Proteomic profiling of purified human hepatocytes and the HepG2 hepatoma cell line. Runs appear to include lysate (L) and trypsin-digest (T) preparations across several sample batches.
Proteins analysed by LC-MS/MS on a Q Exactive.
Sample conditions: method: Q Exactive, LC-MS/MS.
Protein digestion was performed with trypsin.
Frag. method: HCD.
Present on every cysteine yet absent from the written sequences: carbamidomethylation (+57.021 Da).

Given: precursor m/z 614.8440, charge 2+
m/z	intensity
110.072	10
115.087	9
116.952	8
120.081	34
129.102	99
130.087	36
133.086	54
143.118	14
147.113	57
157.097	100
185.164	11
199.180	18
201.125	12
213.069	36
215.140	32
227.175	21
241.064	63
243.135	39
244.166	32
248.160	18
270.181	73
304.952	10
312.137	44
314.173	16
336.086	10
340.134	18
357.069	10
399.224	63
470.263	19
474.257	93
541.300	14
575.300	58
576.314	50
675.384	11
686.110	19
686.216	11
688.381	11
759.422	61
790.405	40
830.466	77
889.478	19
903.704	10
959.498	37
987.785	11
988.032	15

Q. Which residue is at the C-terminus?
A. K = lysine.

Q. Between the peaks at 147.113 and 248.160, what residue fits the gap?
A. A residue mass of 101.048, that of threonine (T), matches the observed gap of 101.047.

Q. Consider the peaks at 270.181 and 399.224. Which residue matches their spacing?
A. Gap of 129.043 observed, consistent with residue mass 129.043 for glutamate (E).

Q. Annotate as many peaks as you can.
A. 147.113 is y1, 248.160 is y2, 474.257 is y4, 575.300 is y5, 688.381 is y6, 759.422 is y7, 830.466 is y8, 959.498 is y9, 157.097 is b1, 270.181 is b2, 399.224 is b3, 470.263 is b4, 541.300 is b5, 130.087 is y1-NH3, 129.102 is a1, 215.140 is IT internal, 243.135 is LE internal, 314.173 is LEA internal

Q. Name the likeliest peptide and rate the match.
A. [Carbamyl]-LLEAAITPETK
Confidence in the match: 0.99

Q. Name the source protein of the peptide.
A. Cystathionine gamma-lyase (CTH, P32929), residues 142 to 152.